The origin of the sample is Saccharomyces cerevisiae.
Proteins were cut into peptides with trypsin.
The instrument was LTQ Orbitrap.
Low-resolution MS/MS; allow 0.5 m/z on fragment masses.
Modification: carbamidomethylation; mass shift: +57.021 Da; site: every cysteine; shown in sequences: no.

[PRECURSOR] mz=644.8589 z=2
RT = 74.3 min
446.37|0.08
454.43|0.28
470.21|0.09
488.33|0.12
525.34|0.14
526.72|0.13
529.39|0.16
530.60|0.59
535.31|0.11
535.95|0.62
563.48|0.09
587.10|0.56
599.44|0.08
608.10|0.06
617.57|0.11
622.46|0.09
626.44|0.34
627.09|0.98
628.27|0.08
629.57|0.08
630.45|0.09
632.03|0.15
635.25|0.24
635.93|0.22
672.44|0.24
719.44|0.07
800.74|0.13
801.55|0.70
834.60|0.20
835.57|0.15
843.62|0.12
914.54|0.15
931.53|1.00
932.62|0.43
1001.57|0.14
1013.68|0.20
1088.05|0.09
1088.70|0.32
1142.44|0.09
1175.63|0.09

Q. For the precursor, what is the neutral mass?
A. First m/z − 1.00728, then × 2: 1287.703 Da.

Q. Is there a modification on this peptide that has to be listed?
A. Yes. Mods: a heavy SILAC label on K12.

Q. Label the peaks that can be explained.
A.
801.55: y7
1088.70: y10
454.43: y4
672.44: y6
635.93: parent-H2O²⁺
914.54: y8
525.34: y5
1001.57: y9
488.33: b5
1175.63: y11
599.44: b6-H2O

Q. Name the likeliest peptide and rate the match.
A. ISSSIEFASLTK[+6.0201] 99%

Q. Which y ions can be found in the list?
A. y4, y5, y6, y7, y8, y9, y10 and y11.

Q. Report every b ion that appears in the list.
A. b5.